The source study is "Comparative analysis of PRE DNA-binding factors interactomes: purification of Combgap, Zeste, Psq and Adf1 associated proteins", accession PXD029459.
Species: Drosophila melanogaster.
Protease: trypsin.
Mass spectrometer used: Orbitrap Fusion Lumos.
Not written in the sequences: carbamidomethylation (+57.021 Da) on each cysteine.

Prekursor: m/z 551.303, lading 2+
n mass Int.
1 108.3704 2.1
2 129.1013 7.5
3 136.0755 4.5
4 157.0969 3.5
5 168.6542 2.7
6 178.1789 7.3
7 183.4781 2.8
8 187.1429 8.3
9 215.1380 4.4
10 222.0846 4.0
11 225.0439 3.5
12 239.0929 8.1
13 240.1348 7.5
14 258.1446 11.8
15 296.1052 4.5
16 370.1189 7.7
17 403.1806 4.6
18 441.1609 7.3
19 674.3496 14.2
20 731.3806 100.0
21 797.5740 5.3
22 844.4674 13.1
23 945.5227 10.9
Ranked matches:
  GVTIGGTGGNIR | fairly high
Modified residues: none
Calculated mass: 1100.5938 Da
Explained intensity: 74%
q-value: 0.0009
From protein: Protein bunched, class 2/F/G isoform (bun, Q24523)
Taxon: Drosophila melanogaster
Neutral mass: 1100.591 Da
Order not fixed by the main ion series: G1-V2, G6-R12
Peak labels:
m/z 674.3496: y7
m/z 731.3806: y8
m/z 844.4674: y9
m/z 945.5227: y10
m/z 157.0969: b2
m/z 258.1446: b3
m/z 240.1348: b3-H2O
m/z 129.1013: a2
m/z 187.1429: int. TI-CO
m/z 215.1380: int. TI